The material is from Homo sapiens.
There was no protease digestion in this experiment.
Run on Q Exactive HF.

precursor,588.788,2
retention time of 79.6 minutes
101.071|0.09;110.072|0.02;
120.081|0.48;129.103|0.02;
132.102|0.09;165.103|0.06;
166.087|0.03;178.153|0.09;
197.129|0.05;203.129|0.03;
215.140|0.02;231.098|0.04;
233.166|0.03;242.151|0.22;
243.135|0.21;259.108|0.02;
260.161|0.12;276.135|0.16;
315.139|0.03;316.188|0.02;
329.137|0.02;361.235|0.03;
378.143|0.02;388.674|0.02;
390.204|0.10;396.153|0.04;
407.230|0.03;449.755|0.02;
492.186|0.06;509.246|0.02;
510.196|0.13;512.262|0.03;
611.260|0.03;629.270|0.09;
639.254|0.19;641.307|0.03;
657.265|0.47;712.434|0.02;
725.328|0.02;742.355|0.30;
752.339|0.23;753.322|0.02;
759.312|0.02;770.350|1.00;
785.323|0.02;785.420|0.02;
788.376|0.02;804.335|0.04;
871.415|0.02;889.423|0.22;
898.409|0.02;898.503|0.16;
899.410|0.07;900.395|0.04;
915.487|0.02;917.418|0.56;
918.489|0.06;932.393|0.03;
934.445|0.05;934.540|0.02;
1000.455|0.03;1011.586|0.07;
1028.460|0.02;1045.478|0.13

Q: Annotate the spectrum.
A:
m/z 101.071: imm Q
m/z 110.072: imm H
m/z 120.081: imm F
m/z 132.102: y1
m/z 231.098: a2
m/z 242.151: y2-H2O
m/z 243.135: y2-NH3
m/z 260.161: y2
m/z 276.135: int. FQ
m/z 329.137: b5^2
m/z 378.143: b3-H2O
m/z 390.204: y3-NH3
m/z 396.153: b3
m/z 407.230: y3
m/z 492.186: b4-H2O
m/z 510.196: b4
m/z 512.262: int. HNFL
m/z 629.270: a5
m/z 639.254: b5-H2O
m/z 657.265: b5
m/z 742.355: a6
m/z 752.339: b6-H2O
m/z 753.322: b6-NH3
m/z 770.350: b6
m/z 889.423: a7
m/z 899.410: b7-H2O
m/z 900.395: b7-NH3
m/z 917.418: b7
m/z 918.489: y7
m/z 1028.460: b8-NH3
m/z 1045.478: b8

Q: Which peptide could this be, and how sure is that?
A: EEHNFLFQL [99%]

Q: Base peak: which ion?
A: For m/z 770.350, the assignment is b6: the first 6 residues (EEHNFL), charge 1+.

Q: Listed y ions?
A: y1, y2, y3 and y7.